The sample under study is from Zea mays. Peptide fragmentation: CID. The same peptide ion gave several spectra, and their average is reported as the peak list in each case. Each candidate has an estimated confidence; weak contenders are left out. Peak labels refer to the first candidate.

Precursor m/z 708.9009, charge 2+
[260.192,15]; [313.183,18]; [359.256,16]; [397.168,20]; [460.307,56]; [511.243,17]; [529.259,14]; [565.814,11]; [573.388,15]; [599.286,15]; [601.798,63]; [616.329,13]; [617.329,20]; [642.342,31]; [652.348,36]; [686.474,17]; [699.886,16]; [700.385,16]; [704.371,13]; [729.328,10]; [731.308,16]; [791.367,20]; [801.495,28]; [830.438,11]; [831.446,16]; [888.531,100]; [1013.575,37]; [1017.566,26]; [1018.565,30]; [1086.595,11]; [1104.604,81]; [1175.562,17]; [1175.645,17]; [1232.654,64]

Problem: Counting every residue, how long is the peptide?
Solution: The peptide is 14 residues long.

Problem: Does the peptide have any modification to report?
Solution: No, none to report.

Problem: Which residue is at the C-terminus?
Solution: Lysine [K].

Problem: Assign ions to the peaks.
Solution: 888.531 y8, 1104.604 y10, 1232.654 y12, 460.307 y4, 652.348 y13++, 1018.565 y9 iso1, 801.495 y7, 1017.566 y9, 313.183 b4, 1175.645 y11, 686.474 y6, 511.243 b6-H2O, 700.385 parent-NH3++, 359.256 y3, 731.308 b8, 699.886 parent-H2O++, 260.192 y2, 573.388 y5, 529.259 b6, 1086.595 y10-H2O

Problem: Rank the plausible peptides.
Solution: LAGASESDILTVLK
Posterior probability: 99%